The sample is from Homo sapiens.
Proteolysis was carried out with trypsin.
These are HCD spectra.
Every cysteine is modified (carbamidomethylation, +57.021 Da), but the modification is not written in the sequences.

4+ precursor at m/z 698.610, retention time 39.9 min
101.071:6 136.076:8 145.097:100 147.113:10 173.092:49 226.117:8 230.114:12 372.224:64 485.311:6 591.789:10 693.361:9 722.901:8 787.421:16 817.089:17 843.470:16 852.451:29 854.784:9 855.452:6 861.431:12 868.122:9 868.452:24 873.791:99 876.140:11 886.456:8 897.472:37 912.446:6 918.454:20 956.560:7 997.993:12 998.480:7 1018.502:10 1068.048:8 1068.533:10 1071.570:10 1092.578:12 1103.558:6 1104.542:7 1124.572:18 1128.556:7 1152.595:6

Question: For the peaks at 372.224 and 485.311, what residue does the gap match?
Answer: They sit 113.087 apart, and that matches leucine or isoleucine (L/I) (residue mass 113.084).

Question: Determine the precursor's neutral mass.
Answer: 2790.411 Da, calculated as (m/z − 1.00728) × 4.

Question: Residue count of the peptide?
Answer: It has 26 residues.

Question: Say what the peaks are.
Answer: 145.097 -> a2 | 147.113 -> y1 | 173.092 -> b2 | 226.117 -> internal PGA | 230.114 -> b3 | 372.224 -> y4 | 485.311 -> y5 | 722.901 -> y13^2 | 787.421 -> y14^2 | 817.089 -> y22^3 | 843.470 -> b9 | 854.784 -> y23^3 | 873.791 -> y24^3 | 886.456 -> y16-CH4SO^2 | 897.472 -> y25^3 | 918.454 -> y16^2 | 956.560 -> b10 | 997.993 -> b18^2 | 1071.570 -> b11 | 1104.542 -> b20^2

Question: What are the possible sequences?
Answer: TAGLVRSSALDM[+15.9949]ENFRTEVNVLPGAK 90%

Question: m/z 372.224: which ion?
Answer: The annotation at m/z 372.224 is y4, which stands for the last 4 residues (PGAK), charge 1+.

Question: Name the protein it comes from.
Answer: Inter-alpha-trypsin inhibitor heavy chain H2 (ITIH2, P19823), residues 151 to 176.

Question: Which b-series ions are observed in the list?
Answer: b2, b3, b9, b10, b11, b18 and b20.